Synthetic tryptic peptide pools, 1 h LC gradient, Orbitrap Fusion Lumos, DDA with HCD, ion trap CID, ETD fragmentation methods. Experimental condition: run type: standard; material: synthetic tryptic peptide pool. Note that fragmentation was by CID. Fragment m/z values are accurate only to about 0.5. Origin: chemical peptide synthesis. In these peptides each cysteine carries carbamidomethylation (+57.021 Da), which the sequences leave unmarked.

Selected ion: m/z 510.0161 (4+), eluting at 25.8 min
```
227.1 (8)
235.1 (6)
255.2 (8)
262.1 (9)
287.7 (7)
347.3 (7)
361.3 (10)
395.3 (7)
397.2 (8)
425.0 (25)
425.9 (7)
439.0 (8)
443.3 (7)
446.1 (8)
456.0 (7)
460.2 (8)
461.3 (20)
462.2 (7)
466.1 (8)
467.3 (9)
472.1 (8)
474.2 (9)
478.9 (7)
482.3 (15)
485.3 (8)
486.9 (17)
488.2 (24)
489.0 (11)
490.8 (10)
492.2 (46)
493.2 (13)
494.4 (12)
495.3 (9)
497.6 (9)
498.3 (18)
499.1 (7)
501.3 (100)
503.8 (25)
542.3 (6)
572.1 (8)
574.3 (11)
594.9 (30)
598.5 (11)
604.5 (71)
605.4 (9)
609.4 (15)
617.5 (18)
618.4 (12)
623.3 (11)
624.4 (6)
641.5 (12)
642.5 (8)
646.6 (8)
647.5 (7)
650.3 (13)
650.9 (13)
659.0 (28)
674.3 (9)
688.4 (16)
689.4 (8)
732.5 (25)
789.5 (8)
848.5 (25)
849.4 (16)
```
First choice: PEPHIFQSEGKIGNQVEK
Confidence in the match: 99%
Other contenders: -
Modified residues: none
Molecular formula: C90H141N25O29
Calculated mass: 2036.0327 Da
Precursor error: +1.3 ppm
Cleavages seen: 7 of 17
Precursor neutral mass: 2036.035 Da
Cleavage: one end was not made by the enzyme
Order taken from the database: P1-E2, P3-H4, S8-E9, G10-I12, G13-K18
Identified fragments: y16^3 (604.5); y11^2 (594.9); y12^2 (659.0); y13^2 (732.5); b4 (461.3); y9^2 (486.9); b5 (574.3); b6^2 (361.3); y6 (674.3); y4-H2O (485.3); b2 (227.1); y11^3 (397.2); b5^2 (287.7); b4+i (462.2); b4-H2O (443.3)